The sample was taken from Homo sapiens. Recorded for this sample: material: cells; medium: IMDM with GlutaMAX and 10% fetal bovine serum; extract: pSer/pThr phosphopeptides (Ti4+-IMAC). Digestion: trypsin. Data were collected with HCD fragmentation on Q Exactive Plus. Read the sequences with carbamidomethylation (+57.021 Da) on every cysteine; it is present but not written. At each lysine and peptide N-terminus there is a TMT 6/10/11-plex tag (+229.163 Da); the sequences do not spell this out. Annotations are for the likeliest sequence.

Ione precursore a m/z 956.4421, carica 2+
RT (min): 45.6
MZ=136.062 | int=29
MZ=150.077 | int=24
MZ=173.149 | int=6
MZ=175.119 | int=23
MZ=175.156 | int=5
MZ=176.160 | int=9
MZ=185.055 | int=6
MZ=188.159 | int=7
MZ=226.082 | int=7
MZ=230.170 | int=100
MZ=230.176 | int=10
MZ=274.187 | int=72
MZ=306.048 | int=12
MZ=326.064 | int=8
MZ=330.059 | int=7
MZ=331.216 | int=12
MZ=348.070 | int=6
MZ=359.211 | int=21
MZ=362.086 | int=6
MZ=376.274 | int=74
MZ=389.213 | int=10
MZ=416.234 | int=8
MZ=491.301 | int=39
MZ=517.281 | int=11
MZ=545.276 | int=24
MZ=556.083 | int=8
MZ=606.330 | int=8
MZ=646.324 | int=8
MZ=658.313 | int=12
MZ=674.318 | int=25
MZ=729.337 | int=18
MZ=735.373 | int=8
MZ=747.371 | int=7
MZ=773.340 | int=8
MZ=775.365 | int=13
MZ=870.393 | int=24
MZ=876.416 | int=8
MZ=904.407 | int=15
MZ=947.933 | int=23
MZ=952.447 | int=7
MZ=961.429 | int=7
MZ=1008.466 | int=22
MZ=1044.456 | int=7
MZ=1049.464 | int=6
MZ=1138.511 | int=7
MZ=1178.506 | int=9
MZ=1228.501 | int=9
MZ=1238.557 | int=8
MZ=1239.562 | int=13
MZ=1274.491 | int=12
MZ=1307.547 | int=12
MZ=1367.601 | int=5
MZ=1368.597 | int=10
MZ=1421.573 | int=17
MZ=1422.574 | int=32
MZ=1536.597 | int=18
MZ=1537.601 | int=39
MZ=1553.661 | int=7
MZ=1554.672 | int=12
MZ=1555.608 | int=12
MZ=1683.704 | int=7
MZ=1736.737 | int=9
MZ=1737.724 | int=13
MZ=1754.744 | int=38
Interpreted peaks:
376.274 y1
491.301 y2
606.330 y3
735.373 y4
1008.466 y7
1238.557 y9
1367.601 y10
1553.661 y12
359.211 b1
416.234 b2
545.276 b3
674.318 b4
775.365 b5
904.407 b6
961.429 b7
1421.573 b11
1536.597 b12
331.216 a1
517.281 a3
646.324 a4
747.371 a5
876.416 a6
947.933 p-NH3 2+
230.170 cleaved tag
1554.672 y12 M+1
Putative peptide: EGEETEGSEEDDK
Confidence: secure, 99%
Mods: only the fixed ones
Molecular formula: C71[13C]8H124N16[15N]2O36
Precursor error: +3.2 ppm
Share of listed intensity explained: 47%
Bond coverage: 11 of 12
Source protein: Nuclear autoantigenic sperm protein (NASP, P49321)
Residues: 473-485
Protein's organism: Homo sapiens
Order not fixed by the main ion series: S8-E9